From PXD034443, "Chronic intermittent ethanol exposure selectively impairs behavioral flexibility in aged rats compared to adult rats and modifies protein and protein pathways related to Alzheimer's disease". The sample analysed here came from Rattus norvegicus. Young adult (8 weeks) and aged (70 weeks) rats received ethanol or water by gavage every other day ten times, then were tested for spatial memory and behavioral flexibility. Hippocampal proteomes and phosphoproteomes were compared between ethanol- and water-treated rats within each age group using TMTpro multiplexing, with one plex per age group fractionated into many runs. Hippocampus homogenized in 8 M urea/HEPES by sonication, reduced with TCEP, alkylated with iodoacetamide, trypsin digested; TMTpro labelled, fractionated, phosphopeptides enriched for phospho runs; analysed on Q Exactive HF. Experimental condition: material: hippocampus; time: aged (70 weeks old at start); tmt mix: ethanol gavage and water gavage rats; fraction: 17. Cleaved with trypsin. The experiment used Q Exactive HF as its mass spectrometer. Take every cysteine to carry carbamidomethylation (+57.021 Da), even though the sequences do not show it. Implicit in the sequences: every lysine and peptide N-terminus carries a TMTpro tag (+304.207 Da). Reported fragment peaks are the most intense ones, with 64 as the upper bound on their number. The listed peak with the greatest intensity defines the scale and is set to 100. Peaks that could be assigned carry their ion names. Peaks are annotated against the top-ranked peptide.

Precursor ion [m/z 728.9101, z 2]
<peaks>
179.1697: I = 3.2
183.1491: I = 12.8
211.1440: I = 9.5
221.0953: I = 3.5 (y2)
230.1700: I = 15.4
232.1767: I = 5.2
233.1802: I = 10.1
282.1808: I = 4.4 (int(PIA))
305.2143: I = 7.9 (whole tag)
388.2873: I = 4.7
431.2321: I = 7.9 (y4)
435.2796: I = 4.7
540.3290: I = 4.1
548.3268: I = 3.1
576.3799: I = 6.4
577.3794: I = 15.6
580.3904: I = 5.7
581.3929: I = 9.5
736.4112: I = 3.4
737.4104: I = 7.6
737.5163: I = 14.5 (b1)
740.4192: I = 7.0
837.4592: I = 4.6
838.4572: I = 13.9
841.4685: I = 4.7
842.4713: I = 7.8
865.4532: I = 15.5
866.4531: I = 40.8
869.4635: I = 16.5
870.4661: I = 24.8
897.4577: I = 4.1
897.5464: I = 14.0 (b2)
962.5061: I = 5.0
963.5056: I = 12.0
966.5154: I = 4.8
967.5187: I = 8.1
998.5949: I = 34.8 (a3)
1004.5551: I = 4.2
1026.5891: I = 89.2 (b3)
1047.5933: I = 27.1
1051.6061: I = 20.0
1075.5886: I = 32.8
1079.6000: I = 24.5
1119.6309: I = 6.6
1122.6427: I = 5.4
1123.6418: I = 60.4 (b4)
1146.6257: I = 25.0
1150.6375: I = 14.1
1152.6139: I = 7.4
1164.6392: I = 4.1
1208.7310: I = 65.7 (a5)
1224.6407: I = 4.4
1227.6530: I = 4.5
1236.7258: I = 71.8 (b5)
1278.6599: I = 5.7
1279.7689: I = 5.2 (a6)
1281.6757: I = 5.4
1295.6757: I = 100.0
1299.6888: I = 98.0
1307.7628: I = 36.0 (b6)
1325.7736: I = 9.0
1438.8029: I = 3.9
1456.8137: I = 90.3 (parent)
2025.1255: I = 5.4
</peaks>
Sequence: KCEPIAM - 0.95
Mods: only the fixed ones
Calculated monoisotopic mass: 1455.8075 Da
Cleavages seen: 6 of 6
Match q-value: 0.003
From protein: Coronin-1A (Coro1a, Q91ZN1)
Location: 344-350
Cleavage: one end was not made by the enzyme